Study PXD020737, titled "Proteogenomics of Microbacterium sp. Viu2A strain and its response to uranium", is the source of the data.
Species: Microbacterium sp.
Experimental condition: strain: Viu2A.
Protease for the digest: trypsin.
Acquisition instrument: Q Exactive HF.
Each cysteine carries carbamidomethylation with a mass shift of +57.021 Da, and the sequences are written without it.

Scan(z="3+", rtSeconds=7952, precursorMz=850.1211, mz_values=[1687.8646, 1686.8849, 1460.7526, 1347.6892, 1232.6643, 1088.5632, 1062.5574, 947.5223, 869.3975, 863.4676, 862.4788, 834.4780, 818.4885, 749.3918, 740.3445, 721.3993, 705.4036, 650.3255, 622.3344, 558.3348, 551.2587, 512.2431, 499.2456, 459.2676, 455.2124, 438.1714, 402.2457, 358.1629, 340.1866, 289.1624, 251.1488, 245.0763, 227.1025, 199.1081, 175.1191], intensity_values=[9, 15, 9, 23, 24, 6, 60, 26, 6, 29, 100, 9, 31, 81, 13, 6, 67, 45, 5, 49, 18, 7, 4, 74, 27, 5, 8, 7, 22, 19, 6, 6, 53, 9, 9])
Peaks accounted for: 175.12 [y1 +R], 289.16 [y2 +N], 402.25 [y3 +I], 459.27 [y4 +G], 558.33 [y5 +V], 705.40 [y6 +F], 818.49 [y7 +L], 947.52 [y8 +E], 1062.56 [y9 +D], 1232.66 [y11 +GL], 1347.69 [y12 +D], 251.15 [b2 +IH], 551.26 [b5 +DGQ], 650.33 [b6 +V], 749.39 [b7 +V], 862.48 [b8 +I], 1088.56 [b10 +PE], 622.33 [a6], 721.40 [a7], 834.48 [a8], 199.11 [internal PE-CO], 227.10 [internal PE], 245.08 [internal DE], 340.19 [internal IPE], 358.16 [internal ELD], 438.17 [internal HDGQ], 455.21 [internal PELD]
Sequence: IHDGQVVIPELDGLDELFVGINR
Certainty: very strong, 99%
Theoretical neutral mass: 2547.3333 Da | Cleavages seen: 17 of 22 | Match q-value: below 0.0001